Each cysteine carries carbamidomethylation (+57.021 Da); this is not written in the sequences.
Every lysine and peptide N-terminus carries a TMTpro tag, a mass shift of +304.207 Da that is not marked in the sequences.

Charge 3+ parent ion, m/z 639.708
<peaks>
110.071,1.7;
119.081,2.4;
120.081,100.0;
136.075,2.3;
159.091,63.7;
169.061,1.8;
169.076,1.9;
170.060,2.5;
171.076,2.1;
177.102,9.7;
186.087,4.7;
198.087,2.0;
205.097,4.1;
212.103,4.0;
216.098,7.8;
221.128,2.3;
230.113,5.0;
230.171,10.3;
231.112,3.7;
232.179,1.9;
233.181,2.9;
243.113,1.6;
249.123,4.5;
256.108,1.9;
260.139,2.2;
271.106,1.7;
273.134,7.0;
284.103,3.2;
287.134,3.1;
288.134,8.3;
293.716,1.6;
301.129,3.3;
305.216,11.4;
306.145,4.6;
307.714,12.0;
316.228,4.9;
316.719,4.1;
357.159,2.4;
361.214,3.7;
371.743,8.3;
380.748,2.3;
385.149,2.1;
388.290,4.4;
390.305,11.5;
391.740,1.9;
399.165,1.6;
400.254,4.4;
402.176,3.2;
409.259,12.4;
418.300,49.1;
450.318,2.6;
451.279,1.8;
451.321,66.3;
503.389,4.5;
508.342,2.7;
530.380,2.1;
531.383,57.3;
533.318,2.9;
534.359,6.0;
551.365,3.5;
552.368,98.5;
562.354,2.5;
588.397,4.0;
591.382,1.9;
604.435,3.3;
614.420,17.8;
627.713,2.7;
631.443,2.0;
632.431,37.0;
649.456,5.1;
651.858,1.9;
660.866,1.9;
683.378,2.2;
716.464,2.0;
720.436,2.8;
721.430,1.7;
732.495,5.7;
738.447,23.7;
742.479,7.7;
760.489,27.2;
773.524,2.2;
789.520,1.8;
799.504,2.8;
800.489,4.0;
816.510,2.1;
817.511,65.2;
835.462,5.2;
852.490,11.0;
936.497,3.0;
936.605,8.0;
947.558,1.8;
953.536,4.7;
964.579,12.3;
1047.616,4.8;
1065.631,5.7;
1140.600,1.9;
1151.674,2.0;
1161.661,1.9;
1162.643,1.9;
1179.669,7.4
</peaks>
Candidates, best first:
* LLTQGFTNWTK 99%
Modifications: only the fixed ones | Chemical formula: C77[13C]14H143N17[15N]4O23 | Monoisotopic mass: 1916.1017 Da | Matched intensity: 84% | Precursor neutral mass: 1916.102 Da
Identified fragments:
120.081: immonium F
552.368: y2
451.321: y1
817.511: b5
159.091: immonium W
531.383: b2
418.300: b1
632.431: b3
760.489: b4
738.447: y3
614.420: b3-H2O
964.579: b6
390.305: a1
305.216: cleaved tag
852.490: y4
177.102: GF-CO internal
288.134: WT internal
216.098: TN internal
742.479: b4-H2O
1179.669: b8
273.134: NW-CO internal
534.359: y2-H2O
732.495: a4
1065.631: b7
835.462: y4-NH3
230.113: TQ internal
1047.616: b7-H2O
953.536: y5
186.087: QG internal
306.145: GFT internal
249.123: FT internal
503.389: a2
205.097: GF internal
800.489: b5-NH3
212.103: TQ-H2O internal
231.112: FT-H2O internal
361.214: y3-NH3^2+
604.435: a3
301.129: NW internal
402.176: TNW internal
287.134: TQG internal
799.504: b5-H2O
720.436: y3-H2O
221.128: FT-CO internal
260.139: WT-CO internal
198.087: TN-H2O internal
1151.674: a8
1161.661: b8-H2O
1162.643: b8-NH3
1140.600: y7-NH3
947.558: b6-NH3
789.520: a5

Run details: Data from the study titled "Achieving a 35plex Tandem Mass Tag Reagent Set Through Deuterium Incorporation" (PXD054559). The sample was prepared from Homo sapiens. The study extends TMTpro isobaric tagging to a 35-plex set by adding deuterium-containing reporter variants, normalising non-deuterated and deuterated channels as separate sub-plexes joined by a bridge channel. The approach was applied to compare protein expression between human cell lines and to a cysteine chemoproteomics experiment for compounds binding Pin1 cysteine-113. Sample conditions: material: cells. The proteins were cleaved with trypsin. The fragmentation method was HCD.